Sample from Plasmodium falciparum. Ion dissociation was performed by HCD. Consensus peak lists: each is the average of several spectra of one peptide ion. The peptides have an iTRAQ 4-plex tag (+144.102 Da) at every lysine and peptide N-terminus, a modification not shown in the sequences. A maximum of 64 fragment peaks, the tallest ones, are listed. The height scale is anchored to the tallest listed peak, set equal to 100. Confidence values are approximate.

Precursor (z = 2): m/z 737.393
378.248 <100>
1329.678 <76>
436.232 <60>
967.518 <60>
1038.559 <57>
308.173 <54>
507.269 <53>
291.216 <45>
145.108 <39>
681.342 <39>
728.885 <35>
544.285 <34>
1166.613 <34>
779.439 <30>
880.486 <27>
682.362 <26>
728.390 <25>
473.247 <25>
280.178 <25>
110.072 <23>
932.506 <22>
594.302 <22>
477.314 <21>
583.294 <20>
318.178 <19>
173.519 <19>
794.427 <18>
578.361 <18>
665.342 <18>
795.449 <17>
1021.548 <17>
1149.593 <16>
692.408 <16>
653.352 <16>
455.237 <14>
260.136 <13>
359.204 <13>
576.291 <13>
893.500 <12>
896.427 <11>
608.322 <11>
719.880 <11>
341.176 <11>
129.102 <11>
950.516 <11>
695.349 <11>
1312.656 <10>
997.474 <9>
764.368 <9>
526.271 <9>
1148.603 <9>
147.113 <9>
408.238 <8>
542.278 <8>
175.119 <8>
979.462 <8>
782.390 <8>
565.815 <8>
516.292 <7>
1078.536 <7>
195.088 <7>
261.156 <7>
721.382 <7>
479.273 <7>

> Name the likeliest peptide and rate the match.
1. YQASTSNTVSK [99%]

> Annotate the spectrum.
291.216 = y1, 378.248 = y2, 477.314 = y3, 578.361 = y4, 692.408 = y5, 779.439 = y6, 880.486 = y7, 967.518 = y8, 1038.559 = y9, 1166.613 = y10, 308.173 = b1, 436.232 = b2, 507.269 = b3, 594.302 = b4, 695.349 = b5, 896.427 = b7, 997.474 = b8, 1148.603 = y10-H2O, 1149.593 = y10-NH3, 576.291 = b4-H2O, 764.368 = b6-H2O, 979.462 = b8-H2O, 1078.536 = b9-H2O, 280.178 = a1, 408.238 = a2, 479.273 = a3, 728.390 = prec-H2O++, 728.885 = prec-NH3++, 145.108 = whole tag

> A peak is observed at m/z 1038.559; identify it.
m/z 1038.559 is labelled y9, which refers to the last 9 residues (ASTSNTVSK), charge 1+.

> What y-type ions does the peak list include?
y1, y2, y3, y4, y5, y6, y7, y8, y9 and y10.

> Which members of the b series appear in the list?
b1, b2, b3, b4, b5, b7 and b8.